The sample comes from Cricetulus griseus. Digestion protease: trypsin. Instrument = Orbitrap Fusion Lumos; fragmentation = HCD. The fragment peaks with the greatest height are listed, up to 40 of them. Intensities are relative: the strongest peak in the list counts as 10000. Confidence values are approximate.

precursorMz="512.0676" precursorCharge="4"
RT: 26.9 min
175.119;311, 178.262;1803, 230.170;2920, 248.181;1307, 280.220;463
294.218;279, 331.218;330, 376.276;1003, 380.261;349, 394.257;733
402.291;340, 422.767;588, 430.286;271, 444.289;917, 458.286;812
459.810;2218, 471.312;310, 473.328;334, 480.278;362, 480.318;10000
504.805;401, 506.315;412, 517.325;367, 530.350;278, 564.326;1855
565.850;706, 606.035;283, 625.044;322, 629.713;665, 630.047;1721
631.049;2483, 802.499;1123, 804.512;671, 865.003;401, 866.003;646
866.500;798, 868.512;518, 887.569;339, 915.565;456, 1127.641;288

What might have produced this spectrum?
- (tmt)-K(tmt)AEGAPN(deam)QGK(tmt)K(tmt) (99%)

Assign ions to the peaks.
230.170 → tag ion
294.218 → b(1)²⁺
376.276 → y(1)
394.257 → b(3)²⁺
422.767 → b(4)²⁺
458.286 → b(5)²⁺
459.810 → y(4)²⁺
517.325 → y(5)²⁺
564.326 → b(7)²⁺
565.850 → y(6)²⁺
887.569 → a(5)
915.565 → b(5)
1127.641 → b(7)

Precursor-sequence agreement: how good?
That is an error of -1.9 ppm, since the calculated m/z is 512.0686.

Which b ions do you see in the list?
b1, b3, b4, b5 and b7.

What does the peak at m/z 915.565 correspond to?
m/z 915.565 represents b(5), namely the first 5 residues (KAEGA), charge 1+.

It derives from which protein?
Ribosome-binding protein 1 (I79_001876, G3GVX1), residues 666 to 676; it is shared, with other genes numbering 3.